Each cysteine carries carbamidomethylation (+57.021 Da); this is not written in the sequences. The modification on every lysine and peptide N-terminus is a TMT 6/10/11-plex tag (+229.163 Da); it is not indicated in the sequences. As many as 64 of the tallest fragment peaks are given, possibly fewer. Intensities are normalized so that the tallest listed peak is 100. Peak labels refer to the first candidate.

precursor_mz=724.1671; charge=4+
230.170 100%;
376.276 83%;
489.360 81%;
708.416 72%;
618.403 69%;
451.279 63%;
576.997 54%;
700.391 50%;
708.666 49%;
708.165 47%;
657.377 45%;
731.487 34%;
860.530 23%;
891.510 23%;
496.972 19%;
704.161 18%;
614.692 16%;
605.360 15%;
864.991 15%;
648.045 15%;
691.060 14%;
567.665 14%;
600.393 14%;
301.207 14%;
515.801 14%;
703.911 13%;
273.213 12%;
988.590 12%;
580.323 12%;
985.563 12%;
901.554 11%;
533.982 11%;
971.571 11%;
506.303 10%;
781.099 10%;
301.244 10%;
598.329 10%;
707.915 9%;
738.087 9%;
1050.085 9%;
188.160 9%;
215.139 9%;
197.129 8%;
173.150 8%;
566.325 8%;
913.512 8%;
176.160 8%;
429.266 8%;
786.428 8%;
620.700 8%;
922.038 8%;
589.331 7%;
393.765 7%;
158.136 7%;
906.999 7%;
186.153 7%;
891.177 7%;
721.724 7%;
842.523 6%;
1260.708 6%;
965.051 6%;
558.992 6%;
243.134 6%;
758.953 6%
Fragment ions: 230.170 [whole tag]; 273.213 [a1]; 301.207 [b1]; 376.276 [y1]; 393.765 [b3 2+]; 429.266 [b2]; 451.279 [b4 2+]; 489.360 [y2]; 506.303 [b7 3+]; 515.801 [b5 2+]; 580.323 [b6 2+]; 598.329 [b9 3+]; 600.393 [y3-H2O]; 618.403 [y3]; 708.165 [p-CH4SO 4+]; 708.416 [p-CH4SO 4+ isotope]; 708.666 [p-CH4SO 4+ 2nd isotope]; 721.724 [b12 3+]; 731.487 [y4]; 758.953 [b7 2+]; 842.523 [y5-H2O]; 860.530 [y5]; 901.554 [b4]; 971.571 [y6-NH3]; 988.590 [y6]
Interpretation: AQKDEEKM[Oxidation]EIQEIQ[Deamidated]LK (firm)
Modifications: oxidation on M8 and deamidation on Q14
Molecular formula: C115[13C]16H221N25[15N]4O40S
Error: +3.6 ppm
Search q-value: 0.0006
From protein: Tropomyosin alpha-1 chain (Tpm1, P58771)
Position in protein: 134-149
Species: Mus musculus

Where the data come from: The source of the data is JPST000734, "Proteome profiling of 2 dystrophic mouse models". Origin (species): Mus musculus. Sample details: strain: C57BL/6 background; material: tibialis anterior muscle; health: mixed: healthy and Duchenne muscular dystrophy models; multiplexed genotypes: wild type, mdx, mdx52 (3 mice each); fraction: IEF fraction 49. The peptides come from proteins digested with trypsin. Data were collected with HCD fragmentation on Q Exactive.